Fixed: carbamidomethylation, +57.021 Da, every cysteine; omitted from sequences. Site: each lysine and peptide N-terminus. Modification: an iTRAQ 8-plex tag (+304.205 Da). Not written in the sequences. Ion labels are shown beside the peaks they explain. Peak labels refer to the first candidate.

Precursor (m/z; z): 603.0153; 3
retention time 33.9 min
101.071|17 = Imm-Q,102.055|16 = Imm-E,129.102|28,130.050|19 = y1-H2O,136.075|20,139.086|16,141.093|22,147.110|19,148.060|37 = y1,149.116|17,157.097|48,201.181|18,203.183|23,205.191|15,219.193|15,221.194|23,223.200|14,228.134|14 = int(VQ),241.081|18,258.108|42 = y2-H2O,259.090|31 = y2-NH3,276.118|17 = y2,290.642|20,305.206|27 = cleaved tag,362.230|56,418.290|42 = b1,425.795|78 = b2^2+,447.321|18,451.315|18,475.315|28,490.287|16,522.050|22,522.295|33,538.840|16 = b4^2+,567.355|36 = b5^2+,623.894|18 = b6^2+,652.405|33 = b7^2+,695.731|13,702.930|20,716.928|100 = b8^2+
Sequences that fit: {"IKPEGIGEVQE": "99%"}
Elemental formula: C66[13C]14H135N19[15N]2O25 | Intensity explained: 50% | Source protein: aldehyde dehydrogenase (NAD(+)) (C7M84_005178, A0A3R7PT34) | Location: 133-143 | Neutral mass: 1806.024 Da

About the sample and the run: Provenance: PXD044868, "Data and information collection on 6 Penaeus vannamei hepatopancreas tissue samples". Source organism: Penaeus vannamei. Sample conditions: material: hepatopancreas; treatment: white spot syndrome virus infection; time: 12 h post infection. Digestion protease: trypsin. The mass spectrometer was Q Exactive HF.